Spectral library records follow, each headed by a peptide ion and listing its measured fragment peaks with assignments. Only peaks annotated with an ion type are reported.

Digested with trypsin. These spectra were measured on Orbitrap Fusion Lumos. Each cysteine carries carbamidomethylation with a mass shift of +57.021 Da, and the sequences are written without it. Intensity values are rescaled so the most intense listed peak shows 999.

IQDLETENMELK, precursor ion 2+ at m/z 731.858
129.102	164	y1-H2O
147.112	215	y1
225.123	198	b2-NH3
242.150	500	b2
260.196	202	y2
340.152	206	b3-NH3
357.176	580	b3
634.324	573	y5
666.312	123	y11-H2O^2
763.360	216	y6
864.409	710	y7
975.441	159	y8-H2O
993.450	443	y8
1106.542	366	y9
1221.568	999	y10
1332.593	194	y11-NH3
Chance of being right: 99%